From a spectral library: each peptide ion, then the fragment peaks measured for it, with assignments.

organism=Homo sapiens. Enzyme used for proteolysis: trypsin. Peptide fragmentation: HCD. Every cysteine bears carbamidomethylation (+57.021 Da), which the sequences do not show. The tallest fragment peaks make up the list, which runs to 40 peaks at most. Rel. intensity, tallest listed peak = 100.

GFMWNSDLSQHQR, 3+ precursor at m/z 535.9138
101.072  10% immonium Q,
104.053  60% immonium M,
110.072  21% immonium H,
115.051  11%,
120.081  75% immonium F,
136.076  12%,
159.092  36% immonium W,
166.114  14%,
167.056  10%,
175.119  23% y1,
177.103  100% a2,
205.098  38% b2,
284.103  10%,
290.132  30%,
291.116  10%,
299.062  88%,
303.178  17% y2,
318.127  15% b3-H2O,
384.709  10% y6(2+),
409.231  24%,
415.037  25%,
440.237  17% y3,
485.739  18% y8(2+),
503.109  15%,
534.247  10% y9-NH3(2+),
542.761  61% y9(2+),
551.284  10%,
551.617  15%,
568.297  10% y4,
588.978  18%,
619.369  10%,
627.288  45% y10-NH3(2+),
635.801  71% y10(2+),
655.329  31% y5,
701.321  32% y11(2+),
745.387  21%,
768.413  18% y6,
883.440  18% y7,
970.473  29% y8,
1084.515  28% y9
How sure: confident, 99%

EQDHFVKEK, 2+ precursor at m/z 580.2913
102.055  10% a1,
110.071  42% immonium H,
129.066  14%,
129.102  100% y1-H2O,
130.086  25% y1-NH3,
147.113  36% y1,
175.119  20%,
216.134  13%,
234.144  10%,
240.098  12% b2-H2O,
240.134  13%,
258.144  23% y2-H2O,
276.156  12% y2,
292.104  12%,
310.114  9%,
335.193  15%,
394.227  13% y6(2+),
404.250  15% y3,
464.186  10%,
492.183  16% b4-H2O,
493.728  9%,
494.227  13%,
503.317  5% y4,
558.947  6%,
562.280  18%,
562.773  12%,
571.287  59% precursor-H2O(2+),
611.254  11%,
639.251  15% b5-H2O,
650.385  10% y5,
657.260  6% b5,
720.344  17%,
738.322  12% b6-H2O,
756.329  6% b6,
787.445  12% y6,
788.417  52%,
849.383  13%,
902.458  12%,
995.452  10% b8-H2O,
1013.450  10%
How sure: confident, 99%